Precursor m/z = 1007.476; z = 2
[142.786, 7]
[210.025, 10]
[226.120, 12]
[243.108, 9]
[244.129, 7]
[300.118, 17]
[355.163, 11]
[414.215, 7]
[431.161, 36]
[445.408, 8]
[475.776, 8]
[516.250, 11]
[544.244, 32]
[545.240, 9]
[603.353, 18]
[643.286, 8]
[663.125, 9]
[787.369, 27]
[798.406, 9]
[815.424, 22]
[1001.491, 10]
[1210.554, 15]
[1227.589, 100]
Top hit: DKPSDMIPEGEPDTLNQK
Reliability: 90%
PTMs: none
Chemical formula: C84H136N22O33S
Matched intensity: 78%
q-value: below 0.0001
Protein's organism: Leishmania tarentolae
Observed mass: 2012.937 Da
Order not fixed by the main ion series: D1-K2, P3-I7, P8-E9, G10-E11, P12-D13, T14-K18
Ion assignments: 226.120 -> b2-H2O | 243.108 -> internal NQ | 244.129 -> b2 | 300.118 -> internal PSD | 431.161 -> internal PSDM | 544.244 -> internal PSDMI | 603.353 -> y5 | 787.369 -> b7 | 798.406 -> y7-NH3 | 815.424 -> y7 | 1001.491 -> y9 | 1210.554 -> y11-NH3 | 1227.589 -> y11

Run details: The study's record names Leishmania tarentolae and Trypanosoma cruzi cruzi. Protease for the digest: trypsin. The mass spectrometer used for acquisition was Q Exactive.